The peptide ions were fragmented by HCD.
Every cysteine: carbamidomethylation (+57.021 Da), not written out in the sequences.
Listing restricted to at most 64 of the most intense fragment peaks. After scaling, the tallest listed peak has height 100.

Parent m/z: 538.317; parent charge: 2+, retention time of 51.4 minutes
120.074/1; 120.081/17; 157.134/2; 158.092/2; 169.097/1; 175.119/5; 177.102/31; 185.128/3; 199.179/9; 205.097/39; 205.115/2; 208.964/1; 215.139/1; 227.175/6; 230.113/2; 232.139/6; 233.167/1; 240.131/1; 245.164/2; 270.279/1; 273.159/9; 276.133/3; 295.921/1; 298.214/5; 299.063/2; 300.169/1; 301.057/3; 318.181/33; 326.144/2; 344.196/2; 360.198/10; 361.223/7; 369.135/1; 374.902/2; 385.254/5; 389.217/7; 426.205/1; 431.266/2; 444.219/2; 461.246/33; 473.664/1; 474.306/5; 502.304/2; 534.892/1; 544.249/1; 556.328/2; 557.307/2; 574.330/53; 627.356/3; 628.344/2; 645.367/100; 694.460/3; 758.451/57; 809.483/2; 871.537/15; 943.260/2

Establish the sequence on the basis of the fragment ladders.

The neutral mass is 1074.619 Da for the 2+ precursor at m/z 538.317.

We read the y series from the C-terminus, starting from water plus a proton (19.018):
y1 175.119: +156.101 = R
y2 232.139: +57.020 = G
y3 360.198: +128.059 = Q
y4 461.246: +101.048 = T
y5 574.330: +113.084 = L/I
y6 645.367: +71.037 = A
y7 758.451: +113.084 = L/I
y8 871.537: +113.086 = L/I
MH+ exceeds the last y ion by 204.09, corresponding to a gap that may be F + G (this step gives no order)

Beginning at a proton (1.007), read the b ions from the N-terminus:
b2 205.097: +204.090 = a gap that may be F + G (this step gives no order)
b3 318.181: +113.084 = L/I
b4 431.266: +113.085 = L/I
b5 502.304: +71.038 = A

Putting the steps together: <gap 204.090>LLALTQGR. This is not a full sequence. Read L as L or I.

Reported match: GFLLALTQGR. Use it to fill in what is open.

The gap of 204.090 is GF, calculated 204.090.
The peptide's calculated mass is 1074.619 Da.

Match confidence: almost certain
Peaks accounted for: 175.119 -> y1, 232.139 -> y2, 360.198 -> y3, 461.246 -> y4, 574.330 -> y5, 645.367 -> y6, 758.451 -> y7, 871.537 -> y8, 205.097 -> b2, 318.181 -> b3, 431.266 -> b4, 502.304 -> b5, 158.092 -> y1-NH3, 444.219 -> y4-NH3, 557.307 -> y5-NH3, 627.356 -> y6-H2O, 628.344 -> y6-NH3, 300.169 -> b3-H2O, 177.102 -> a2, 474.306 -> a5, 157.134 -> int. LA-CO, 185.128 -> int. LA, 199.179 -> int. LL-CO, 215.139 -> int. LT, 227.175 -> int. LL, 230.113 -> int. TQ, 298.214 -> int. LLA, 120.081 -> imm(F)